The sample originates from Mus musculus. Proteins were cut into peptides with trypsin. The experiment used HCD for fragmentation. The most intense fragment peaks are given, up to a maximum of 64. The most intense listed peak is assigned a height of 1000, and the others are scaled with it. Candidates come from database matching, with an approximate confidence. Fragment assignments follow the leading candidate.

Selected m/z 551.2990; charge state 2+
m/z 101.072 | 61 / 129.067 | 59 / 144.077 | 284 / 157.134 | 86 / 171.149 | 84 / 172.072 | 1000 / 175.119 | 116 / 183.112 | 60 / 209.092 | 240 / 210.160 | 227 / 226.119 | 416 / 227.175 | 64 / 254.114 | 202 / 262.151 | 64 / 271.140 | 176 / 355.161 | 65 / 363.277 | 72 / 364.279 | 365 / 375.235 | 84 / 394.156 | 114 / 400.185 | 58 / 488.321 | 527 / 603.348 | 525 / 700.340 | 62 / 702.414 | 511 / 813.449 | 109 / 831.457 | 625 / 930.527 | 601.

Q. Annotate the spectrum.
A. 175.119 -> y1 +R; 262.151 -> y2 +S; 375.235 -> y3 +L; 488.321 -> y4 +L; 603.348 -> y5 +D; 702.414 -> y6 +V; 831.457 -> y7 +E; 930.527 -> y8 +V; 172.072 -> b1 +[+43.0058]-Q; 271.140 -> b2 +V; 400.185 -> b3 +E; 813.449 -> y7-H2O; 254.114 -> b2-NH3; 144.077 -> a1; 227.175 -> int LL; 101.072 -> immonium Q

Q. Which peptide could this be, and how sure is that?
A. [+43.0058]-QVEVDLLSR (85%)

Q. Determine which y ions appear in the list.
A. y1, y2, y3, y4, y5, y6, y7 and y8.